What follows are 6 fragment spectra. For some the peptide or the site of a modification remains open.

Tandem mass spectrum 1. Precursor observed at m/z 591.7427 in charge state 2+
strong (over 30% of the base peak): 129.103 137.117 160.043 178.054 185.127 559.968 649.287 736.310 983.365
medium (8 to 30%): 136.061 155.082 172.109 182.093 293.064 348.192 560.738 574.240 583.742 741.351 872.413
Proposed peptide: QASC[+57.0215]SGDEYR[+10.0083]
P(correct): 99%
Alternatives: none found
Peak assignments: 983.365 [y8]; 185.127 [y1]; 736.310 [y6]; 649.287 [y5]; 348.192 [y2]; 172.109 [a2]; 574.240 [y4-H2O]; 182.093 [b2-H2O]

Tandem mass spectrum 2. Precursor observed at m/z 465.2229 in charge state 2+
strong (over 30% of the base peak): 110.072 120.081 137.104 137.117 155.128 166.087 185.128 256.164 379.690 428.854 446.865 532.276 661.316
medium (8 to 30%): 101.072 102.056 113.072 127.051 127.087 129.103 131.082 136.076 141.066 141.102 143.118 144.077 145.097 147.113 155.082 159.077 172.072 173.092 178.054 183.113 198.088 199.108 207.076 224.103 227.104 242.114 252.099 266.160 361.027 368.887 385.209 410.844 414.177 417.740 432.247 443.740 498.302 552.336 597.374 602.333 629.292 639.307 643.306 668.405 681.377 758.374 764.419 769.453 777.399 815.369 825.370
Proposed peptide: NGPEFEAR[+10.0083]
P(correct): 99%
Alternatives: none found
Peak assignments: 120.081 [imm F]; 532.276 [y4]; 185.128 [y1]; 379.690 [y6++]; 256.164 [y2]; 661.316 [y5]; 102.056 [imm E]; 385.209 [y3]; 643.306 [y5-H2O]; 758.374 [y6]; 172.072 [b2]; 144.077 [a2]; 252.099 [b3-NH3]

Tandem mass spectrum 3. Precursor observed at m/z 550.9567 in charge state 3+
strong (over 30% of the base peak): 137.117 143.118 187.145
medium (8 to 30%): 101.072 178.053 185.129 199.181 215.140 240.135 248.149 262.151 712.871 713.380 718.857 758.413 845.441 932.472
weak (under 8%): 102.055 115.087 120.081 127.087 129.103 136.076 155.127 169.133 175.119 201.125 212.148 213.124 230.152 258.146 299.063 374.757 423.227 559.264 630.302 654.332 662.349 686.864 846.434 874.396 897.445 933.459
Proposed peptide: TIEK[+8.0142]FEK[+8.0142]EAAEM[+15.9949]GK[+8.0142]
P(correct): 80%
Alternatives: none found
Peak assignments: 187.145 [a2]; 137.117 [y1-H2O]; 215.140 [b2]; 718.857 [y12++]; 120.081 [imm F]; 155.127 [y1]; 630.302 [y6]; 212.148 [y2]; 102.055 [imm E]; 654.332 [y11++]; 686.864 [y12-CH4SO++]; 559.264 [y5]

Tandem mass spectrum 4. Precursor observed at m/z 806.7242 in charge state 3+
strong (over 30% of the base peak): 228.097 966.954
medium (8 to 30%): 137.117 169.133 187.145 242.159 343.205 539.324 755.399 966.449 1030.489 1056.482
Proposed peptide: GSTIETEQK[+8.0142]EDK[+8.0142]GEDSEPVTSK[+8.0142]
P(correct): 90%
Alternatives: none found
Peak assignments: 228.097 [b3-H2O]; 539.324 [y5]; 137.117 [y1-H2O]; 343.205 [y3]; 1056.482 [y10]; 755.399 [y7]; 242.159 [y2]; 1030.489 [y18++]

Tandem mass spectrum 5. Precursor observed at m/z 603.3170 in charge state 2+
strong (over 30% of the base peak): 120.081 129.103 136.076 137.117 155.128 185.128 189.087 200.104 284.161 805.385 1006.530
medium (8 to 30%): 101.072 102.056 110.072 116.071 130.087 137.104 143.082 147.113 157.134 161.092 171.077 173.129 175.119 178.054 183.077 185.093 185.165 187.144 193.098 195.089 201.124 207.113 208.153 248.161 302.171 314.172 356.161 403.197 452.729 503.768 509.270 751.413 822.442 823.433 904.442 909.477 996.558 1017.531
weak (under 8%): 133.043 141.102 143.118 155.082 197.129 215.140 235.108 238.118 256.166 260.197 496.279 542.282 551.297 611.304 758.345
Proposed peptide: STLVGHDTFTK
P(correct): 85%
Alternatives: none found
Peak assignments: 284.161 [b3-H2O]; 805.385 [y7]; 120.081 [imm F]; 129.103 [y1-H2O]; 189.087 [b2]; 147.113 [y1]; 110.072 [imm H]; 904.442 [y8]; 161.092 [a2]; 130.087 [y1-NH3]; 171.077 [b2-H2O]; 452.729 [y8++]; 509.270 [y9++]; 403.197 [y7++]; 1017.531 [y9]; 302.171 [b3]; 248.161 [y2]; 496.279 [y4]; 611.304 [y5]

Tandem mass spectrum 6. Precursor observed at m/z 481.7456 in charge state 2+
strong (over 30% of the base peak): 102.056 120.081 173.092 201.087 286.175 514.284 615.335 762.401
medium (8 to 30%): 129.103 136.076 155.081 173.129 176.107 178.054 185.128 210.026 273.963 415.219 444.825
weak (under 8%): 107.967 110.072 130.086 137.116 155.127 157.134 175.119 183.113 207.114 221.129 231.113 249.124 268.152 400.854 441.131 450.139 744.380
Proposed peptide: AEFTVETR[+10.0083]
P(correct): 99%
Alternatives: none found
Peak assignments: 173.092 [a2]; 120.081 [imm F]; 762.401 [y6]; 201.087 [b2]; 615.335 [y5]; 286.175 [y2]; 102.056 [imm E]; 514.284 [y4]; 415.219 [y3]; 185.128 [y1]; 221.129 [int(FT-CO)]; 249.124 [int(FT)]; 231.113 [int(FT-H2O)]

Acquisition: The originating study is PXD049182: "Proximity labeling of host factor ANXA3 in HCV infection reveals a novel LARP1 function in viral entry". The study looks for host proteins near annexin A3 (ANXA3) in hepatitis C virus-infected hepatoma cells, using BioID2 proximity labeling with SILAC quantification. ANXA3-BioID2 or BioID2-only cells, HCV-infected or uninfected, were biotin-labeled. SILAC-labeled Huh7.5 cells, biotin labeling, streptavidin pull-down of mixed light/heavy lysates, SDS-PAGE and in-gel trypsin digestion; nanoAcquity C18 60 min gradient, Q Exactive DDA top15 HCD. Proteolytic enzyme: trypsin. Instrument used: Q Exactive. Fragmentation used: HCD.